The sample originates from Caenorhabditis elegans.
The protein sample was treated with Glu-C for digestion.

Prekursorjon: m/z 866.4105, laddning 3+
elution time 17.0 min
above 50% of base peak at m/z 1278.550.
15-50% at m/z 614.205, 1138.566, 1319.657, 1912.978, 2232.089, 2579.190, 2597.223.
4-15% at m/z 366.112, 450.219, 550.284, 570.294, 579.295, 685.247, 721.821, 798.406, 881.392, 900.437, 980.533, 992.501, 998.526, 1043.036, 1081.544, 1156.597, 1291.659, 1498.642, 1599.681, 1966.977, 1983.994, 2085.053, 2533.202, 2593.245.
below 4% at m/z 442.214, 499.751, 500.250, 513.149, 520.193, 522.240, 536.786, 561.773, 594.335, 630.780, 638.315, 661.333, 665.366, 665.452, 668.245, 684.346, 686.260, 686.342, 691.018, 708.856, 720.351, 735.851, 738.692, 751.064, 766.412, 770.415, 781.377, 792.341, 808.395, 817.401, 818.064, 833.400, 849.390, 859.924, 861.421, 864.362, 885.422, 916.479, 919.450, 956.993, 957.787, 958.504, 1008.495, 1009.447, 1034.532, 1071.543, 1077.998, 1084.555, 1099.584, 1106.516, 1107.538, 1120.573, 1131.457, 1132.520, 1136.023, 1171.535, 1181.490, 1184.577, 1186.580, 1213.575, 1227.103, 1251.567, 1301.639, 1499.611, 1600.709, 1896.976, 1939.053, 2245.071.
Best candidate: TQVNQNITVTGYPGDKPVATM[+15.9949]W[+31.9898]E
Reliability: high, 85%
PTMs: oxidation on M21 and dioxidation on W22
Chemical formula: C112H173N29O40S
Precursor mass error: -0.7 ppm
Explained intensity: 70%
Protein match: Glutamyl endopeptidase (sspA, P0C1U8)
Position in protein: 191-213
Measured neutral mass: 2596.210 Da
Order not shown by the fragments: T1-Q2, V3-N4, Q5-I7, T8-V9, P13-D15, K16-V18, W22-E23
Interpreted peaks: M[+15.9949]W[+31.9898] internal = 366.112 | y4+ = 614.205 | y11-H2O++ = 630.780 | y5+ = 685.247 | a7+ = 770.415 | b7-NH3+ = 781.377 | b7+ = 798.406 | b18++ = 956.993 | b9-H2O+ = 980.533 | b19++ = 992.501 | b9+ = 998.526 | y8+ = 1009.447 | b20-NH3++ = 1034.532 | b20++ = 1043.036 | y19++ = 1077.998 | b10-H2O+ = 1081.544 | b10+ = 1099.584 | b21-H2O++ = 1107.538 | b11-H2O+ = 1138.566 | b11+ = 1156.597 | y21++ = 1184.577 | y11+ = 1278.550 | a12+ = 1291.659 | b12-H2O+ = 1301.639 | b12+ = 1319.657 | y13+ = 1498.642 | y14+ = 1599.681 | b18+ = 1912.978 | b19-NH3+ = 1966.977 | b19+ = 1983.994 | b20+ = 2085.053 | b21+ = 2232.089 | p+ = 2597.223